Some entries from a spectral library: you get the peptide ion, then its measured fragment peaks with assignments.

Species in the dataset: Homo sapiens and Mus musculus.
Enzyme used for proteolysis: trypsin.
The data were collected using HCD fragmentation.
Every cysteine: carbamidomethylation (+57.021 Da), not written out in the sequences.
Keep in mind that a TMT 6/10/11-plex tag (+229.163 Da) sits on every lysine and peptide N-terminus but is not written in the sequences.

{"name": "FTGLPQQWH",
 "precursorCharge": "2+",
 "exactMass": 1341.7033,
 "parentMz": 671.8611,
 "x": [110.071, 115.086, 120.081, 136.076, 156.076, 159.091, 167.081, 175.119, 188.159, 212.102, 226.118, 227.103, 229.129, 230.170, 243.144, 248.180, 271.175, 288.203, 324.145, 325.129, 331.217, 337.151, 340.161, 342.155, 348.697, 349.243, 354.176, 376.275, 377.207, 377.247, 430.285, 436.743, 449.278, 450.739, 453.189, 478.285, 491.789, 497.271, 512.257, 514.297, 526.295, 531.332, 535.306, 540.284, 551.326, 559.328, 565.322, 620.395, 648.268, 648.389, 679.386, 695.314, 734.897, 753.405, 762.466, 845.505, 848.443, 873.498, 890.523, 931.494, 973.560, 1001.556, 1129.632, 1187.644],
 "rel": [483, 64, 105, 46, 611, 273, 52, 162, 43, 113, 153, 58, 41, 447, 79, 462, 34, 262, 81, 180, 82, 46, 61, 158, 232, 48, 176, 108, 125, 39, 101, 34, 33, 36, 64, 91, 169, 61, 37, 657, 45, 33, 412, 81, 107, 414, 148, 322, 40, 1000, 36, 39, 42, 56, 53, 60, 39, 223, 83, 44, 56, 188, 33, 48],
 "label": ["imm. H", "", "imm. F", "", "y(1)", "imm. W", "", "", "", "", "", "", "", "cleaved tag", "", "", "", "", "y(2)-H2O", "", "", "", "", "y(2)", "", "a(1)", "int. PQQ", "", "", "", "", "", "", "", "y(3)-NH3", "b(2)", "", "", "", "", "", "", "b(3)", "", "", "", "", "a(4)", "", "b(4)", "", "", "", "", "", "a(6)", "", "b(6)", "", "", "a(7)", "b(7)", "", "b(8)"]}
Conf.: very high

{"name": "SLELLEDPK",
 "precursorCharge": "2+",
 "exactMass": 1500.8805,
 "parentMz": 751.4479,
 "x": [110.071, 173.149, 175.119, 176.159, 178.294, 188.159, 230.170, 287.191, 289.207, 315.203, 316.201, 317.202, 319.210, 330.267, 376.275, 386.260, 402.291, 430.287, 472.326, 473.266, 473.328, 531.334, 559.329, 561.353, 588.355, 644.415, 672.412, 690.398, 717.397, 731.052, 742.441, 757.502, 785.496, 803.484, 830.480, 886.537, 914.538, 943.565, 950.545, 957.589, 968.492, 1011.551, 1029.564, 1029.821, 1072.582, 1185.680, 1272.728, 1343.751, 1344.754, 1346.763, 1347.769],
 "rel": [34, 15, 12, 14, 10, 16, 238, 12, 24, 16, 20, 103, 17, 10, 82, 10, 28, 73, 14, 20, 1000, 42, 234, 13, 37, 19, 149, 15, 40, 12, 24, 14, 99, 23, 31, 11, 77, 29, 14, 11, 13, 20, 427, 10, 12, 15, 15, 17, 51, 24, 32],
 "label": ["", "", "", "", "", "", "cleaved tag", "", "a(1)", "", "", "b(1)", "", "", "y(1)", "", "a(2)", "b(2)", "", "", "y(2)", "a(3)", "b(3)", "", "y(3)", "a(4)", "b(4)", "", "y(4)", "", "parent-H2O(2+)", "a(5)", "b(5)", "", "y(5)", "a(6)", "b(6)", "y(6)", "", "", "", "b(7)-H2O", "b(7)", "", "", "y(8)", "", "", "", "", ""]}
Conf.: very high

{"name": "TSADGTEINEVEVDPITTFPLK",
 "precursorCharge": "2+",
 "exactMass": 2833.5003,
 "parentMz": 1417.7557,
 "x": [173.149, 175.119, 176.159, 178.298, 183.149, 188.160, 211.144, 230.170, 244.093, 247.196, 303.222, 308.197, 330.234, 331.218, 358.229, 376.276, 377.219, 390.255, 395.229, 418.249, 455.280, 461.293, 473.328, 478.267, 489.286, 489.361, 532.322, 542.287, 570.380, 586.412, 604.314, 624.303, 624.805, 661.334, 708.341, 733.479, 762.382, 823.365, 834.526, 852.440, 853.488, 863.427, 873.417, 891.424, 935.573, 976.507, 1004.509, 1051.475, 1118.552, 1145.709, 1220.599, 1239.613, 1247.592, 1261.734, 1293.599, 1346.667, 1409.238, 1475.703, 1574.758, 1626.765, 1672.780, 1689.788, 1690.796, 1883.842],
 "rel": [51, 63, 66, 44, 92, 46, 65, 685, 58, 47, 70, 48, 232, 122, 355, 573, 37, 37, 77, 112, 52, 46, 38, 41, 67, 57, 37, 42, 123, 1000, 594, 40, 50, 62, 362, 257, 133, 142, 88, 46, 39, 79, 48, 319, 150, 37, 216, 51, 149, 271, 40, 86, 207, 43, 37, 82, 46, 115, 48, 146, 45, 128, 179, 50],
 "label": ["", "", "", "", "int. PI-CO", "", "int. PI", "cleaved tag", "int. NE", "", "a(1)", "", "", "b(1)", "", "y(1)", "", "a(2)", "", "b(2)", "", "a(3)", "", "", "b(3)", "y(2)", "", "", "", "y(3)", "b(4)", "", "", "b(5)", "", "y(4)", "b(6)", "", "y(5)", "", "", "a(7)", "b(7)-H2O", "b(7)", "y(6)", "a(8)", "b(8)", "", "b(9)", "y(8)", "", "", "b(10)", "", "", "b(11)", "parent-NH3(2+)", "b(12)", "", "", "b(14)-NH3", "b(14)", "b(14) isotope", ""]}
Conf.: very high

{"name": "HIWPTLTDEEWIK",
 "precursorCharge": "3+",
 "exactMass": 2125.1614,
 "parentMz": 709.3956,
 "x": [136.075, 159.091, 171.112, 181.097, 199.107, 217.081, 230.170, 245.076, 248.181, 259.092, 272.175, 294.181, 319.703, 328.717, 329.709, 333.700, 339.234, 346.125, 367.229, 374.119, 376.275, 382.226, 395.230, 423.744, 432.750, 452.318, 479.326, 480.312, 480.789, 484.240, 489.359, 498.239, 510.255, 515.267, 528.264, 546.380, 553.754, 588.826, 597.327, 628.353, 638.396, 657.415, 662.348, 666.391, 674.437, 675.438, 773.506, 789.363, 804.478, 846.480, 860.401, 864.490, 915.501, 920.434, 933.525, 943.614, 977.570, 1023.454, 1048.550, 1149.590, 1181.534, 1194.638, 1451.734, 1452.727],
 "rel": [72, 303, 52, 110, 57, 70, 255, 51, 41, 33, 36, 40, 32, 44, 29, 107, 39, 29, 327, 44, 1000, 102, 42, 162, 65, 55, 28, 523, 32, 40, 672, 72, 37, 35, 73, 261, 38, 29, 67, 27, 99, 61, 27, 576, 175, 360, 115, 78, 126, 52, 107, 68, 27, 37, 46, 29, 48, 57, 55, 68, 38, 31, 34, 56],
 "label": ["", "imm. W", "int. PT-CO", "int. PT-H2O", "int. PT", "int. TD", "cleaved tag", "int. DE", "", "int. EE", "", "", "", "", "y(3)-NH3(2+)", "b(3)(2+)", "a(1)", "int. TDE", "b(1)", "int. DEE", "y(1)", "b(4)(2+)", "", "b(5)-H2O(2+)", "b(5)(2+)", "a(2)", "", "b(2)", "", "", "y(2)", "", "", "", "int. PTLTD", "", "", "", "b(8)(2+)", "", "a(3)", "", "", "b(3)", "", "y(3)", "", "", "y(4)", "b(5)-H2O", "", "b(5)", "", "", "y(5)", "", "b(6)", "", "y(6)", "y(7)", "", "", "b(10)", "b(10) isotope"]}
Conf.: very high

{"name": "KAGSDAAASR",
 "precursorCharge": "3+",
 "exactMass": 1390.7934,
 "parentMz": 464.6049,
 "x": [110.071, 112.086, 116.070, 158.092, 173.149, 175.118, 176.159, 188.159, 214.988, 230.170, 245.123, 247.196, 248.180, 248.970, 262.151, 266.982, 273.211, 280.219, 294.217, 308.974, 315.738, 316.160, 329.735, 333.188, 345.197, 358.248, 387.765, 404.223, 423.282, 429.304, 430.303, 431.297, 432.775, 456.807, 458.600, 459.276, 473.333, 475.261, 480.795, 494.794, 513.284, 516.314, 530.313, 565.831, 581.821, 590.291, 600.337, 608.338, 608.836, 609.337, 617.341, 617.725, 617.841, 734.337, 759.422, 760.416, 771.507, 805.377, 917.550, 1075.546, 1077.546, 1079.546, 1081.568, 1083.564],
 "rel": [126, 50, 40, 144, 49, 353, 36, 40, 107, 380, 179, 37, 165, 93, 41, 42, 35, 169, 128, 80, 78, 68, 54, 34, 89, 65, 50, 71, 39, 37, 42, 35, 61, 38, 59, 1000, 33, 569, 37, 571, 40, 151, 551, 193, 135, 60, 55, 34, 78, 180, 316, 33, 719, 86, 43, 69, 34, 199, 38, 66, 159, 89, 122, 96],
 "label": ["", "imm. R-NH3", "", "y(1)-NH3", "", "y(1)", "", "", "", "cleaved tag", "y(2)-NH3", "", "", "", "y(2)", "", "", "", "b(1)(2+)", "", "", "y(3)-NH3", "b(2)(2+)", "y(3)", "", "b(3)(2+)", "", "y(4)", "", "", "", "", "", "", "parent-H2O(3+)", "b(5)(2+)", "", "y(5)", "", "b(6)(2+)", "", "", "b(7)(2+)", "b(8)(2+)", "", "y(6)", "b(9)-H2O(2+)", "", "", "", "", "", "", "y(8)", "", "", "", "y(9)", "b(5)", "", "", "", "", ""]}
Conf.: very high